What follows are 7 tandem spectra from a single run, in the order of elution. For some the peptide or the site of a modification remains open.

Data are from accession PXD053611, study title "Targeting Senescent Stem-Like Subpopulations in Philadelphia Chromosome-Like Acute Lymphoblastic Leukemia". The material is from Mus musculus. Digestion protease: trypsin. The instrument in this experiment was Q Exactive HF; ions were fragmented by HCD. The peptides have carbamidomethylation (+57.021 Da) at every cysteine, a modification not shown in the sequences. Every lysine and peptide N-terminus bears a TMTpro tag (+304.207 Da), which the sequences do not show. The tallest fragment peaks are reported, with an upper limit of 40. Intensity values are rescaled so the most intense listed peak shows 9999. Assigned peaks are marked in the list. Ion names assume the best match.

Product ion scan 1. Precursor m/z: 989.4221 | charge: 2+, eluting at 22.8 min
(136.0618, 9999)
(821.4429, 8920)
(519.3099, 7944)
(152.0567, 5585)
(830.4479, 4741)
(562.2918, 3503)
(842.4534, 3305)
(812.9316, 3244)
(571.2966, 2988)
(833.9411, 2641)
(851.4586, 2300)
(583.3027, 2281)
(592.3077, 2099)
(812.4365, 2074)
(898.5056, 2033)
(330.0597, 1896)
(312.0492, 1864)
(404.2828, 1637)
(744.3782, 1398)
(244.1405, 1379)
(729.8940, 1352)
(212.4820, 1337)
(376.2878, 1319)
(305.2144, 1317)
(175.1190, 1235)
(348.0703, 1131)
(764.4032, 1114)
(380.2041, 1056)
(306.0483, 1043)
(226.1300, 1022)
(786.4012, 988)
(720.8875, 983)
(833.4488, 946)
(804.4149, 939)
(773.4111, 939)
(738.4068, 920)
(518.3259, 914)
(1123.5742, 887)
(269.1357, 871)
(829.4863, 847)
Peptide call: unassigned

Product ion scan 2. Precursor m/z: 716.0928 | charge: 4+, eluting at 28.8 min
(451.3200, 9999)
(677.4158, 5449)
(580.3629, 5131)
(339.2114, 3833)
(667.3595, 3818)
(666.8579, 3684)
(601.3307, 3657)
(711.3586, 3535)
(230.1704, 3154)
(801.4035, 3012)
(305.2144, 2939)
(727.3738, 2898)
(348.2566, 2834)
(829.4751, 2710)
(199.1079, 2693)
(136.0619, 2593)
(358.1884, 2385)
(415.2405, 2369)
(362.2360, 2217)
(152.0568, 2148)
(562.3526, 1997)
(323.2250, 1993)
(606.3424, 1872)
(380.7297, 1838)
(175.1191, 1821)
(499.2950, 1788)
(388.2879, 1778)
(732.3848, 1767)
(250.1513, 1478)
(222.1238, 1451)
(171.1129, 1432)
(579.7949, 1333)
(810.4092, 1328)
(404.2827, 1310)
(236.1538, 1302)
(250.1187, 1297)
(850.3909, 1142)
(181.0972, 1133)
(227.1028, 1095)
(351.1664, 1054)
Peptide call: no peptide assigned

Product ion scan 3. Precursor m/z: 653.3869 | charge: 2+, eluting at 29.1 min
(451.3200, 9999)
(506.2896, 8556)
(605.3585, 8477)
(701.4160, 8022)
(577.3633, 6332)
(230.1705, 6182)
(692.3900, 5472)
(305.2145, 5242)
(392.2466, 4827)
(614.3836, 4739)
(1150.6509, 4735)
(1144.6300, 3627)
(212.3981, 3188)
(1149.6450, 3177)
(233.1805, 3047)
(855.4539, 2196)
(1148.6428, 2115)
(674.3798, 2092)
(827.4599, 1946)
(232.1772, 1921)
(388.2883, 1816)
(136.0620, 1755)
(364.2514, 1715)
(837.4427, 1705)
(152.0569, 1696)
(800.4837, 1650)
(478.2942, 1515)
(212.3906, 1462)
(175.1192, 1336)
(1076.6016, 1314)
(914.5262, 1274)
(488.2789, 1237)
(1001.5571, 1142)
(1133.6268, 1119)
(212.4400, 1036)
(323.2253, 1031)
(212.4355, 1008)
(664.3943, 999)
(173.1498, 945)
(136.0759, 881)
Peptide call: unassigned

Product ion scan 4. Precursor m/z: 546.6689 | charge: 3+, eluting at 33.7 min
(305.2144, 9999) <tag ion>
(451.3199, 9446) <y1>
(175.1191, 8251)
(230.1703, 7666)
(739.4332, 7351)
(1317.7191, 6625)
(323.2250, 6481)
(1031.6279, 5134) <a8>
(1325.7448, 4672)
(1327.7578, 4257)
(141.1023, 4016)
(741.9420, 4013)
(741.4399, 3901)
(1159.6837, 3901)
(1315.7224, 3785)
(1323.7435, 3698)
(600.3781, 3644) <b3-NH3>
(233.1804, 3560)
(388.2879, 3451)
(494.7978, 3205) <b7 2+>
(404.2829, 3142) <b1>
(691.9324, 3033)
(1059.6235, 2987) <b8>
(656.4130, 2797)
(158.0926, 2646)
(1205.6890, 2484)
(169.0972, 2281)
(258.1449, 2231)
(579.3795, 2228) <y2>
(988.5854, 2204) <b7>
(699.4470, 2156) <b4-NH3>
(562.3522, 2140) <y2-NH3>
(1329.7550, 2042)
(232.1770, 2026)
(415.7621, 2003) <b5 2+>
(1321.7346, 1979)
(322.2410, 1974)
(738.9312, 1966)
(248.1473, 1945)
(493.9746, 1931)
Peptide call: VRGVNASAQK
Probability: 70%

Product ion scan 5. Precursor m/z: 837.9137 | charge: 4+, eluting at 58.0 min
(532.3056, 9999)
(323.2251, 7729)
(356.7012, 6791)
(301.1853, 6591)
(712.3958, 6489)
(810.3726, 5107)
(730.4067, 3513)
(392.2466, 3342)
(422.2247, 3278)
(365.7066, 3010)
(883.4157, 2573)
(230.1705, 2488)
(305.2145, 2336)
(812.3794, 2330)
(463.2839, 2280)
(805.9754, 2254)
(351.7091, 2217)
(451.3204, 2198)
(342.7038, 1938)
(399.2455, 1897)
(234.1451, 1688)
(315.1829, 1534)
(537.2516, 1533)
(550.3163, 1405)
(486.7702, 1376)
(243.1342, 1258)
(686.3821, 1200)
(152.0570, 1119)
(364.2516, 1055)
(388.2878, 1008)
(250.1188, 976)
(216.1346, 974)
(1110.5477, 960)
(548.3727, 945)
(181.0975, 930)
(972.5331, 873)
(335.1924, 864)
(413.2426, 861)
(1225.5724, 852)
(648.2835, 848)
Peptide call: unassigned

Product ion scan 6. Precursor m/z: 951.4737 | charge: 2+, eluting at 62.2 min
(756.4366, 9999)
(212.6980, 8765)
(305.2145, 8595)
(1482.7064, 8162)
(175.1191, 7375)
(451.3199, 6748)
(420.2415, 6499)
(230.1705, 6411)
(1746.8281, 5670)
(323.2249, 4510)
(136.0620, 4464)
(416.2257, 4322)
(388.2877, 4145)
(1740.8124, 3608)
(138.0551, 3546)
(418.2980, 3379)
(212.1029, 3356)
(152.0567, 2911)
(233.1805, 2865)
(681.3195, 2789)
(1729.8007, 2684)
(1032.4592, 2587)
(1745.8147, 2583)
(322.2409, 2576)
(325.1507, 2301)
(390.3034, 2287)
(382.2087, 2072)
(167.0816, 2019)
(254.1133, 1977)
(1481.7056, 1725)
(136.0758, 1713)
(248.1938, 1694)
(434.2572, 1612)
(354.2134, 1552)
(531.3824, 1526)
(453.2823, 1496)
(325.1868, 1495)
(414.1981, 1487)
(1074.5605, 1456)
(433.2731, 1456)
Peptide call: no reliable match

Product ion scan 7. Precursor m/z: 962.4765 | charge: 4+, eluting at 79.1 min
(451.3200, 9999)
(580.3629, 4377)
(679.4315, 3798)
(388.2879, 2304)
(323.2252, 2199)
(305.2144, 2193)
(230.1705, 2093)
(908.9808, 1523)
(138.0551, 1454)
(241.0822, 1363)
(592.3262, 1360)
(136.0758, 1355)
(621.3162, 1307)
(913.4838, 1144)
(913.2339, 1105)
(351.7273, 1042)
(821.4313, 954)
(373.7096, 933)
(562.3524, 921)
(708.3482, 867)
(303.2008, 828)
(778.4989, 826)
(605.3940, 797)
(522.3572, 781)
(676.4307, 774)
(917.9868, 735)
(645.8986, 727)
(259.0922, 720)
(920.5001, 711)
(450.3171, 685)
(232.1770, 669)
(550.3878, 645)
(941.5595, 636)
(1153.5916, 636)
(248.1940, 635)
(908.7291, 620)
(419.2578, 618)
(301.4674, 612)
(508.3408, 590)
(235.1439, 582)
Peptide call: unassigned